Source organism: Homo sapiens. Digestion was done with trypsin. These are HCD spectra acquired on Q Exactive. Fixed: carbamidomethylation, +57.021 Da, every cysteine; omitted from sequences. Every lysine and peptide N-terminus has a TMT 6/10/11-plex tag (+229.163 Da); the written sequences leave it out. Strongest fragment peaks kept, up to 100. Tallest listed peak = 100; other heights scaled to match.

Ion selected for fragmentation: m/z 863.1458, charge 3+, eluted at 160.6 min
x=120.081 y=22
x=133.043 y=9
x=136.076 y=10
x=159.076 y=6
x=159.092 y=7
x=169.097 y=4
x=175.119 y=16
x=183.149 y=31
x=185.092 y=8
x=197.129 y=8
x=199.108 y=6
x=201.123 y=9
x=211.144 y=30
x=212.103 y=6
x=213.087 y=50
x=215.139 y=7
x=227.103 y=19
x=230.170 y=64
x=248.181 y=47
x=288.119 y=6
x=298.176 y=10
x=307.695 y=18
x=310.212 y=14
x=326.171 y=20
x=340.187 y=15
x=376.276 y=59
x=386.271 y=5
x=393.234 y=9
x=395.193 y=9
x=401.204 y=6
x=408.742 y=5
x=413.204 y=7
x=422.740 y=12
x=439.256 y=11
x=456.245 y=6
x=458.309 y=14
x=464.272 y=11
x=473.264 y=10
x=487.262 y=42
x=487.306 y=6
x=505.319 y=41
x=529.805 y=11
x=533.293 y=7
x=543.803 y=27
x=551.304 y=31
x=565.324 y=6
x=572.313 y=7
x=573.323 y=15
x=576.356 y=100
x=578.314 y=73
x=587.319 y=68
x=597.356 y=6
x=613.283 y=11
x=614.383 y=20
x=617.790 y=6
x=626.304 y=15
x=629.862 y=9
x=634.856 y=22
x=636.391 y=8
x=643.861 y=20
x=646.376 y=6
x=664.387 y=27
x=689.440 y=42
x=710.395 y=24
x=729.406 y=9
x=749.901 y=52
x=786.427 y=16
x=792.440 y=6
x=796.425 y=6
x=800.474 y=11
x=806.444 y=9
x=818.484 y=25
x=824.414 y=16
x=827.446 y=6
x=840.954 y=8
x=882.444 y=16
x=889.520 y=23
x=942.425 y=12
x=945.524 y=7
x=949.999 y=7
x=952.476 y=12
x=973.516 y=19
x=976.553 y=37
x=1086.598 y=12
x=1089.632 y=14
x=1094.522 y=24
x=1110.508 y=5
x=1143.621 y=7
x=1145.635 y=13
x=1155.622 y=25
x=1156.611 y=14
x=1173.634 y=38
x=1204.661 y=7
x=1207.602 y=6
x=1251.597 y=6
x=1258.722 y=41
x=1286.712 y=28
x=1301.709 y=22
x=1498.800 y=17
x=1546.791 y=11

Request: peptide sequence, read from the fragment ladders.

Charge 3+ and m/z 863.1458 put the neutral mass of the precursor at 2586.416 Da.

y ions in order from the C-terminus, measured from water plus a proton (19.018):
y1 376.276: +357.258 = K(+229.16)
y2 505.319: +129.043 = E
y3 576.356: +71.037 = A
y4 689.440: +113.084 = L/I
y5 818.484: +129.044 = E
y6 889.520: +71.036 = A
y7 976.553: +87.033 = S
y8 1089.632: +113.079 = L/I
y9 1204.661: +115.029 = D
y10 1301.709: +97.048 = P
Delta mass, final y ion to intact peptide (MH+): 1285.71 = a gap that this step does not resolve

b fragments, read from the N-terminus, starting with one proton (1.007):
b1 386.271: +385.264 = R with the terminal +229.16
b3 614.383: +228.112 = a gap consistent with D + L/I, or E + V, or M + P
b ion 973.516: +359.133 = a gap that this step does not resolve
b ion 1086.598: +113.082 = L/I
b ion 1173.634: +87.036 = S
b ion 1286.712: +113.078 = L/I
b ion 1498.800: +212.088 = a gap consistent with D + P

Combined: R[228.112][359.133]LSLPDLSAELAEK. These steps give only the mass of each gap. Any L could be I.

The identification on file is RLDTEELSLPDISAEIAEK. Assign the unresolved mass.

LD accounts for the 228.112 gap (calc. 228.111).
TEE accounts for the 359.133 gap (calc. 359.133).
Calculated mass 2586.416 Da; observed 2586.416 Da.

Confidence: 0.99
Marked peaks:
y3+: 576.356
b8-H2O++: 578.314
b8++: 587.319
intact tag: 230.170
y1+: 376.276
b11++: 749.901
int PD: 213.087
y4+: 689.440
b6++: 487.262
y2+: 505.319
a9+: 1258.722
b8+: 1173.634
y7+: 976.553
int LP-CO: 183.149
int LP: 211.144
b9+: 1286.712
b7++: 543.803
b8-H2O+: 1155.622
y5+: 818.484
y6+: 889.520
b9-H2O++: 634.856
y10+: 1301.709
b9++: 643.861
int LPD: 326.171
b3+: 614.383
b6+: 973.516
b3++: 307.695
b11+: 1498.800
y8+: 1089.632
b8-NH3+: 1156.611
a8+: 1145.635
b7+: 1086.598
b5++: 422.740
y5-H2O+: 800.474
int PDISAE: 613.283
int LPDI: 439.256
int SLP: 298.176
int LS: 201.123
b12++: 806.444
int PD-CO: 185.092
b13-H2O++: 840.954
y9+: 1204.661
int SLPD: 413.204
b15++: 949.999
a6+: 945.524
b5-NH3+: 827.446
int SAE: 288.119
y2-H2O+: 487.306
int SA: 159.076
int ISAE: 401.204
b3-NH3+: 597.356
b1+: 386.271